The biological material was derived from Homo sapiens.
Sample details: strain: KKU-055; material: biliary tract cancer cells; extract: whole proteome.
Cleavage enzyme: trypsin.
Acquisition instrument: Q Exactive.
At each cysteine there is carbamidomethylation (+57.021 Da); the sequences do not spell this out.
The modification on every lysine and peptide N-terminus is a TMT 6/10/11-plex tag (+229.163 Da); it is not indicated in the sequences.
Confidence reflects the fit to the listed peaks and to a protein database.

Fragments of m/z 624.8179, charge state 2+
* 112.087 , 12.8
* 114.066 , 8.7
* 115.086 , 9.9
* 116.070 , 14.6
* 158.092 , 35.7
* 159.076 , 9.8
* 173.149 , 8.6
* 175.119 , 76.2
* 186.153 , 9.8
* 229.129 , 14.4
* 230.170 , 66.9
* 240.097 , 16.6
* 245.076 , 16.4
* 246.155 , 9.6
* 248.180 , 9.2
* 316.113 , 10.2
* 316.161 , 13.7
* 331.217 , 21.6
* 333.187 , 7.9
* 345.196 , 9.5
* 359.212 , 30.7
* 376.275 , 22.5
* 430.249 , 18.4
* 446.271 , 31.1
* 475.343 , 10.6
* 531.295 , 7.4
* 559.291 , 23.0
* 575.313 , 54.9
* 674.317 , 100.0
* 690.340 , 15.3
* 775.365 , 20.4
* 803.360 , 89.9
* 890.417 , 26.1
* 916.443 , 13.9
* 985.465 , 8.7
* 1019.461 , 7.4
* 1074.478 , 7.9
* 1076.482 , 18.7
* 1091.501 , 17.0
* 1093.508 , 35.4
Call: EAEDELSAR [99%]
PTMs: only the fixed ones
Calculated monoisotopic mass: 1247.6196 Da
Precursor error: +1.3 ppm
Intensity explained: 78%
Source protein: Lon protease homolog, mitochondrial (LONP1, P36776)
Location: 245-253
Taxon: Homo sapiens
Measured neutral mass: 1247.621 Da
Order taken from the database: none
Peak identities:
112.087: Imm-R-NH3
158.092: y1-NH3
159.076: internal SA
175.119: y1
229.129: y2-NH3
230.170: tag ion
245.076: internal ED
246.155: y2
316.113: internal AED
316.161: y3-NH3
331.217: a1
333.187: y3
359.212: b1
430.249: b2
446.271: y4
531.295: a3
559.291: b3
575.313: y5
674.317: b4
690.340: y6
775.365: a5
803.360: b5
890.417: y8
916.443: b6
985.465: b7-H2O